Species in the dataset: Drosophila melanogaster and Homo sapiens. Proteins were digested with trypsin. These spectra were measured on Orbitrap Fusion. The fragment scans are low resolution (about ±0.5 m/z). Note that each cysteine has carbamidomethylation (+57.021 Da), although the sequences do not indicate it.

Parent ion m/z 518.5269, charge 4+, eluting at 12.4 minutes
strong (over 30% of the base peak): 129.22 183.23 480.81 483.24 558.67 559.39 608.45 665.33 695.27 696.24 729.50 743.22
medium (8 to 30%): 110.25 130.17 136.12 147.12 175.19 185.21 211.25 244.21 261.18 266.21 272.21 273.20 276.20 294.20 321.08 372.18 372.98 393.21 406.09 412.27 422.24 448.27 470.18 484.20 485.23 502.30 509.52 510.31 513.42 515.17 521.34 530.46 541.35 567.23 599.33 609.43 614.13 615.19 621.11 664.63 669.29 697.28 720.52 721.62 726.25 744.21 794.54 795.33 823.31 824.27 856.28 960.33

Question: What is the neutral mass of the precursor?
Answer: Take the m/z, subtract 1.00728, multiply what remains by 4, and you get 2070.078 Da.

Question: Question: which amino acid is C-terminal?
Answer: That is arginine (R).

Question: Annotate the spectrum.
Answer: y(1) 175.19 | y(2) 276.20 | y(4) 470.18 | y(6) 695.27 | y(7) 823.31 | y(7)^2 412.27 | y(8) 960.33 | y(10)^2 558.67 | y(10)^3 372.98 | y(11)^2 608.45 | y(11)^3 406.09 | y(12)^2 665.33 | y(13)^2 729.50 | y(14)^2 795.33 | y(17)^3 621.11 | b(2) 211.25 | b(5) 483.24 | b(6) 614.13 | b(7) 743.22 | b(8) 856.28 | b(7)-NH3 726.25 | a(2) 183.23 | y(8)^2 or y(13)-H2O^3 480.81 | y(9)^2 or y(14)^3 530.46 | b(5) 13C 484.20 | y(6) 13C 696.24 | b(7) 13C 744.21 | y(7) 13C 824.27

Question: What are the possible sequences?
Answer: PISGQMEIVGVHKPQHGTR
Match probability: 99%
Other possibilities: none

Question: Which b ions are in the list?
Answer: b2, b5, b6, b7 and b8.

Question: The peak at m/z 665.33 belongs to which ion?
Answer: m/z 665.33 is assigned as y(12)^2, that is, the last 12 residues (IVGVHKPQHGTR), charge 2+.

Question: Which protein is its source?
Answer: GH21273p (BEST:LD29996, Q9VNA3, Drosophila melanogaster), residues 172 to 190.

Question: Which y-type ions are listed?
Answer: y1, y2, y4, y6, y7, y8, y10, y11, y12, y13, y14 and y17.